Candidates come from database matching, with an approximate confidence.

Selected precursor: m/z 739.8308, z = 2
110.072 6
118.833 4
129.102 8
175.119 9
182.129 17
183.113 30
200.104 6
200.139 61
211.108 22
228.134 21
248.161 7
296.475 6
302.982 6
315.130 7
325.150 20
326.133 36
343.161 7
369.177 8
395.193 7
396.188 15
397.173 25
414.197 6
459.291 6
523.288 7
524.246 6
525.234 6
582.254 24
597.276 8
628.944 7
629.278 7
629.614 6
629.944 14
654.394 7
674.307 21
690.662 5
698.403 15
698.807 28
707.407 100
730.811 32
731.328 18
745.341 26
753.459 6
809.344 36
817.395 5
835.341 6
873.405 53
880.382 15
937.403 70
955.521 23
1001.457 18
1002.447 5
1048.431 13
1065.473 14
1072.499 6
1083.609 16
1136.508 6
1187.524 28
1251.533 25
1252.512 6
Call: QVDAQGAAGEEM[+15.9949]TR [near certain]
Modifications: oxidation on M12; Chemical formula: C57H95N19O25S; Monoisotopic mass: 1477.6467 Da; Precursor error: +0.2 ppm; Matched intensity: 53%; Cleavages seen: 7 of 13; From protein: Ribosome maturation factor RimP (rimP, Q0RDS1); Protein positions: 184-197; Precursor neutral mass: 1477.647 Da
Matched peaks: 175.12 y1 | 809.34 y7 | 880.38 y8 | 937.40 y9 | 1136.51 y11 | 1251.53 y12 | 228.13 b2 | 343.16 b3 | 414.20 b4 | 674.31 y6-CH4SO | 873.41 y9-CH4SO | 1048.43 y10-NH3 | 1072.50 y11-CH4SO | 1187.52 y12-CH4SO | 211.11 b2-NH3 | 325.15 b3-H2O | 326.13 b3-NH3 | 396.19 b4-H2O | 397.17 b4-NH3 | 524.25 b5-H2O | 525.23 b5-NH3 | 582.25 b6-NH3 | 200.14 a2 | 200.10 int. AQ | 315.13 int. DAQ

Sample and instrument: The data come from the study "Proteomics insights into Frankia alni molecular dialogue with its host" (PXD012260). Sample origin: Frankia alni ACN14a. Sample details: strain: ACN14a. Digestion was done with trypsin. Spectra from Q Exactive.